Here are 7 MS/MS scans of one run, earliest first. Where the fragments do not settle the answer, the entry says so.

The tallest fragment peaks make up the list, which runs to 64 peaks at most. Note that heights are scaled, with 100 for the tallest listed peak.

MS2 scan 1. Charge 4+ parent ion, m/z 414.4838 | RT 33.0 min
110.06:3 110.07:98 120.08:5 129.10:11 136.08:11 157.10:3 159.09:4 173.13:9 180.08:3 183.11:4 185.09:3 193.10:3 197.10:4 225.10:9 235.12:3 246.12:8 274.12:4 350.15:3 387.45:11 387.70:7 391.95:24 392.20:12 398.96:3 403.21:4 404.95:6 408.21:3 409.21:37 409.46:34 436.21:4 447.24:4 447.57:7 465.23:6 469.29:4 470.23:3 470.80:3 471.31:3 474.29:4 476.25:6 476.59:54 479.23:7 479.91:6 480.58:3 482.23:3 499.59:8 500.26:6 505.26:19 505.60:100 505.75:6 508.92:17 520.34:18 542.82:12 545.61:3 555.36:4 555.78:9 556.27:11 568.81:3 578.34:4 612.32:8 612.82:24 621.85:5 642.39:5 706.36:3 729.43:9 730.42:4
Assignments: 469.29 is y7(2+), 542.82 is y8(2+), 578.34 is y9(2+), 621.85 is y10(2+), 500.26 is b5, 482.23 is b5-18, 110.07 is imm H, 120.08 is imm F
Likeliest peptide: QVANSAFVERLRKH
Est. probability: 65%

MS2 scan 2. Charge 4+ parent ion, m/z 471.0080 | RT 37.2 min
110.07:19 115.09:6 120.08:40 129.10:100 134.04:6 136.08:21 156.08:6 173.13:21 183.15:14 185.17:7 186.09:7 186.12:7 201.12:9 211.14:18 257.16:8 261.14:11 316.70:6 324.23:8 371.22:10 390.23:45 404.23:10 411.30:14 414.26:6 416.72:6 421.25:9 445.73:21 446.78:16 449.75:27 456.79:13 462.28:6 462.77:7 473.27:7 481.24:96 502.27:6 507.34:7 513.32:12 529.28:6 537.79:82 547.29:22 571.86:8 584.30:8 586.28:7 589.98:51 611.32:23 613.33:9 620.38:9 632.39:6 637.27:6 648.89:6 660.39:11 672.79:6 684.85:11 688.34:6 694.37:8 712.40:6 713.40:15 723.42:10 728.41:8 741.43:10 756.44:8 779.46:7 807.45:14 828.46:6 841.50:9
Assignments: 445.73 is y8(2+), 481.24 is y9(2+), 537.79 is y10(2+), 611.32 is y11(2+), 684.85 is y12(2+), 547.29 is y14(3+), 589.98 is y15(3+), 513.32 is b4, 257.16 is b4(2+), 660.39 is b5, 807.45 is b6, 404.23 is b6(2+), 688.34 is y6-17, 529.28 is y10-17(2+), 632.39 is a5, 779.46 is a6, 186.09 is internal-AN, 120.08 is imm F
Likeliest peptide: LKRDFFLANASRARSE
Est. probability: 90%
Mods: none; Matched intensity: 43%

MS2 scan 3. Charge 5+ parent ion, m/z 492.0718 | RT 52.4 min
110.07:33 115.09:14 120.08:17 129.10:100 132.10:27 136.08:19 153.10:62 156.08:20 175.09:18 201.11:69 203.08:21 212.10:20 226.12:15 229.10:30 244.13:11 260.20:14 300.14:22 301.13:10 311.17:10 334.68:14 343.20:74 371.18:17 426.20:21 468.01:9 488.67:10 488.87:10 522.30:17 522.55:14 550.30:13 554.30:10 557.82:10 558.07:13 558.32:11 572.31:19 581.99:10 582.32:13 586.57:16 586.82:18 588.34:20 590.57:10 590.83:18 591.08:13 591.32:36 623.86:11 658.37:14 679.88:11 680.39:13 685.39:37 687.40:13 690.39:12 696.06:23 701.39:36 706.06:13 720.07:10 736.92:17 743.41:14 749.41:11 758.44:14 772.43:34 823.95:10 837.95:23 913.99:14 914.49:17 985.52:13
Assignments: 132.10 is y1, 260.20 is y2, 588.34 is y5, 685.39 is y6, 343.20 is y6(2+), 696.06 is y17(3+), 743.41 is y19(3+), 229.10 is b2, 300.14 is b3, 371.18 is b4, 679.88 is b12(2+), 591.32 is b15(3+), 334.68 is y6-17(2+), 201.11 is a2, 488.67 is precursor-17(5+), 311.17 is internal-PNV, 426.20 is internal-PNVD, 554.30 is internal-PNVDK, 110.07 is imm H, 120.08 is imm F, 136.08 is imm Y, 488.87 is precursor-17(5+) isotope
Likeliest peptide: PMAAPKVRFMTKIYHPNVDKL
Est. probability: 90%
Mods: none; Matched intensity: 41%

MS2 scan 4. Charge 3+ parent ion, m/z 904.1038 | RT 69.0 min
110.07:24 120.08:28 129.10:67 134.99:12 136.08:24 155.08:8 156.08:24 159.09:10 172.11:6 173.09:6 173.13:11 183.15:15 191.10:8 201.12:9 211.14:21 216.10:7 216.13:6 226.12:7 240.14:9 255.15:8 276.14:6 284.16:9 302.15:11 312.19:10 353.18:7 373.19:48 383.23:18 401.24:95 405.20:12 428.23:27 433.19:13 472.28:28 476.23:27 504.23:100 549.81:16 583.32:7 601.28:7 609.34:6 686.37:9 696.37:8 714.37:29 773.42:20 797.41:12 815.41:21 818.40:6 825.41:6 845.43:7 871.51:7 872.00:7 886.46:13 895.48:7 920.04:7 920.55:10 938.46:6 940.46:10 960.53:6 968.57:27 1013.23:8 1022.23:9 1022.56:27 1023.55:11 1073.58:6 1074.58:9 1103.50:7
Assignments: 156.08 is y1, 255.15 is y2, 609.34 is y6, 696.37 is y7, 825.41 is y8, 1103.50 is y10, 201.12 is b2, 284.16 is b3-18, 173.13 is a2, 110.07 is imm H, 120.08 is imm F, 136.08 is imm Y, 159.09 is imm W
Likeliest peptide: LSTFQQMWISKQEYDESGPSIVH
Est. probability: 90%
Mods: none; Matched intensity: 17%

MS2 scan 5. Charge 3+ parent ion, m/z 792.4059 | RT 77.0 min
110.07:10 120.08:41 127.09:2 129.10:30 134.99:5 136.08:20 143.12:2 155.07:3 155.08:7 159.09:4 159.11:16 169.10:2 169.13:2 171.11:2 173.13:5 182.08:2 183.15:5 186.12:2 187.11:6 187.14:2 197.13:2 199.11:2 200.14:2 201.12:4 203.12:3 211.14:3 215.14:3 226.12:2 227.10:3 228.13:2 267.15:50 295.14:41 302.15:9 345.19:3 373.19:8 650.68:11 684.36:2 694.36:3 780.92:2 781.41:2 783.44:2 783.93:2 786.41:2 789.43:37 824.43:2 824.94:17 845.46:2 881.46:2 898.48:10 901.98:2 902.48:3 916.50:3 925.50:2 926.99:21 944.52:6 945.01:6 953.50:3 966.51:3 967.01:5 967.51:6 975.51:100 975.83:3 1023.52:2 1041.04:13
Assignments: 966.51 is y8, 1023.52 is y9, 684.36 is y12(2+), 789.43 is y14(2+), 824.94 is y15(2+), 898.48 is y16(2+), 926.99 is y17(2+), 975.51 is y18(2+), 650.68 is y18(3+), 1041.04 is y19(2+), 694.36 is y19(3+), 295.14 is b2, 215.14 is y2-18, 780.92 is y14-17(2+), 967.01 is y18-17(2+), 267.15 is a2, 127.09 is internal-PG-28, 155.08 is internal-PG, 169.10 is internal-AP, 183.15 is internal-PL-28, 211.14 is internal-PL, 302.15 is internal-PGF, 373.19 is internal-PGFA, 120.08 is imm F, 136.08 is imm Y, 781.41 is y14-17(2+) isotope, 967.51 is y18-17(2+) isotope
Likeliest peptide: FFMPGFAPLTSRGSQQYRALT
Est. probability: 90%
Mods: none; Matched intensity: 73%

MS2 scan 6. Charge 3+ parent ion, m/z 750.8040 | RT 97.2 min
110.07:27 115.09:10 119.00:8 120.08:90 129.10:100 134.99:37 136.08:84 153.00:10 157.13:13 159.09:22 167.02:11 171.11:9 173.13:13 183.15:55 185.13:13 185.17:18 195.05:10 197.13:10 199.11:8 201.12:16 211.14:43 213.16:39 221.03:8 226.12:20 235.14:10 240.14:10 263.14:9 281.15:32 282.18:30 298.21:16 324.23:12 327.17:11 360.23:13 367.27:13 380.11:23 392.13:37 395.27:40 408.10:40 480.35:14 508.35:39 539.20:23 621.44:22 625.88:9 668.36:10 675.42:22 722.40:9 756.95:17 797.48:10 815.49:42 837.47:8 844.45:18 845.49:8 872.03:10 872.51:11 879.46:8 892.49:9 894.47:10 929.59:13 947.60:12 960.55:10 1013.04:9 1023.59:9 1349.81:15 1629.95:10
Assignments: 281.15 is y2, 1629.95 is y14, 815.49 is y14(2+), 872.03 is y15(2+), 211.14 is b2, 324.23 is b3, 395.27 is b4, 508.35 is b5, 621.44 is b6, 947.60 is b9, 263.14 is y2-18, 929.59 is b9-18, 183.15 is a2, 367.27 is a4, 480.35 is a5, 282.18 is internal-PLA, 298.21 is internal-LAL, 327.17 is internal-PQT, 668.36 is internal-PQTLLD, 136.08 is imm Y
Likeliest peptide: LPLALLPQTLLDQKVKVVYV
Est. probability: 90%
Mods: none; Matched intensity: 38%

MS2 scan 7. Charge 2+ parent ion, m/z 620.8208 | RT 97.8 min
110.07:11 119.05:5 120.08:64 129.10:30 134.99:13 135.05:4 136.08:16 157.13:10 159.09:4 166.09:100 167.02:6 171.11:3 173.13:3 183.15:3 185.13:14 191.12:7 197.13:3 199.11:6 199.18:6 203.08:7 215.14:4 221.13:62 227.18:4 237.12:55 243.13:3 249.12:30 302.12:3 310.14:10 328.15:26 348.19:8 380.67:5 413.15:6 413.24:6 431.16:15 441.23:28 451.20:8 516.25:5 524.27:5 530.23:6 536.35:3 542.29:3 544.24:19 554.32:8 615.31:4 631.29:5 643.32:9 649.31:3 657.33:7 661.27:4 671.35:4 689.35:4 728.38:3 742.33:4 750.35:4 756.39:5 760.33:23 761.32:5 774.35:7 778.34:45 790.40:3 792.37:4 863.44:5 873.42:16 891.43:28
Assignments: 166.09 is y1, 237.12 is y2, 249.12 is b2, 348.19 is b3, 451.20 is b4, 649.31 is b6, 778.34 is b7, 891.43 is b8, 631.29 is b6-18, 760.33 is b7-18, 873.42 is b8-18, 221.13 is a2, 750.35 is a7, 863.44 is a8, 157.13 is internal-IA-28, 171.11 is internal-PT-28, 185.13 is internal-IA, 199.11 is internal-PT, 199.18 is internal-II-28, 203.08 is internal-VC, 215.14 is internal-EI-28, 227.18 is internal-II, 243.13 is internal-EI, 302.12 is internal-CPT, 310.14 is internal-PTE-18, 328.15 is internal-PTE, 431.16 is internal-CPTE, 441.23 is internal-PTEI, 120.08 is imm F
Likeliest peptide: TFVCPTEIIAF
Est. probability: 98%
Mods: none; Matched intensity: 72%

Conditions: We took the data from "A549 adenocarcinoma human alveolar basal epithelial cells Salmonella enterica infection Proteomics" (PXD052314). The study covers Escherichia coli and Homo sapiens. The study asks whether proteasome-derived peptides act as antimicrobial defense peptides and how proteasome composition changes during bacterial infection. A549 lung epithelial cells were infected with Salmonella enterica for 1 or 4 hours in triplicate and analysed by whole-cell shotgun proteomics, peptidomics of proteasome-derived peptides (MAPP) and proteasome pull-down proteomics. The sample: strain: A549; material: cells. No protease digestion was performed before the peptides were measured. Instrument: Orbitrap Exploris 480, HCD.